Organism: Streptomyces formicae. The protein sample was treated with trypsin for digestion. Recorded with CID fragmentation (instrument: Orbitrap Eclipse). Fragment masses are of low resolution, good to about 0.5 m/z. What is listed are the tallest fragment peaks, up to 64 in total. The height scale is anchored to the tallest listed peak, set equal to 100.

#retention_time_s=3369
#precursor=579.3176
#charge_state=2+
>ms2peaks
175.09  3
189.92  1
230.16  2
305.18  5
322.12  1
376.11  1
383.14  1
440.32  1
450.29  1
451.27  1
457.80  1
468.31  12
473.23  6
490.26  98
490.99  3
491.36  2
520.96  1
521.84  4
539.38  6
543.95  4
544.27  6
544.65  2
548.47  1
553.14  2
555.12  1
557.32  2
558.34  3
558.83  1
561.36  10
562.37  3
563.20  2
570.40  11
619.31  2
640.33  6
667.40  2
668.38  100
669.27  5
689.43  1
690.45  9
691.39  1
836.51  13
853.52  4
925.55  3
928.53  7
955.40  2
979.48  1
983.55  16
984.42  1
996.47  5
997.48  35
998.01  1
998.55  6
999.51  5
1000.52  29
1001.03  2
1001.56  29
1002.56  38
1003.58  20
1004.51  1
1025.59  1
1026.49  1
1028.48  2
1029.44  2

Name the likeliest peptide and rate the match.
[TMTpro]-YAEPAFR, 98%

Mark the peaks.
- b3, 668.38
- y4, 490.26
- b6, 983.55
- b5, 836.51
- b1, 468.31
- precursor-H2O 2+, 570.40
- y6, 690.45
- b2, 539.38
- y4-NH3, 473.23
- a3, 640.33
- b3 13C, 669.27
- y2-NH3, 305.18
- y1, 175.09
- b6 13C, 984.42
- y6 13C, 691.39

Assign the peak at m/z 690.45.
That's y6 at m/z 690.45, in other words the last 6 residues (AEPAFR), charge 1+.

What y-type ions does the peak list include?
y1, y4 and y6.